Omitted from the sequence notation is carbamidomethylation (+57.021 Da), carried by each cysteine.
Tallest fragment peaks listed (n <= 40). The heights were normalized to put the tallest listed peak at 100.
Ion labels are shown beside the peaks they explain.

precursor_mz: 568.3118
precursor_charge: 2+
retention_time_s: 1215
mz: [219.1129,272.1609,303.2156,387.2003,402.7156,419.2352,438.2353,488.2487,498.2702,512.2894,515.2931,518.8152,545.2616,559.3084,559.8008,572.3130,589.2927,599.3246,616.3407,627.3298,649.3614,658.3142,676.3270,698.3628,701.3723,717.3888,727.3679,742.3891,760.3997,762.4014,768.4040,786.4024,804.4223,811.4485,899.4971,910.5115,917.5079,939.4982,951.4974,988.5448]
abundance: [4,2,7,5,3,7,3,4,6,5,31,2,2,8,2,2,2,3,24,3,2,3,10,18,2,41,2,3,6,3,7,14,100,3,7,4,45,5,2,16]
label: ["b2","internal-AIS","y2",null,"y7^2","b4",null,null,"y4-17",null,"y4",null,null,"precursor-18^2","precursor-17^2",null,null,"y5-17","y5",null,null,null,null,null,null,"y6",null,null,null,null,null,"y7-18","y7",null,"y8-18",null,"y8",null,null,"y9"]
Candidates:
1. FAISTTPDRK, 99%
Mods: none
Theoretical neutral mass: 1134.6033 Da
Observed mass: 1134.609 Da

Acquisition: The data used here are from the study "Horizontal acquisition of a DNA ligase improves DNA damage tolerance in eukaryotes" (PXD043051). The sample originates from Adineta vaga. Conditions of this sample: material: whole animal soluble protein extract. The peptides come from proteins digested with trypsin. MS/MS acquired on timsTOF Pro.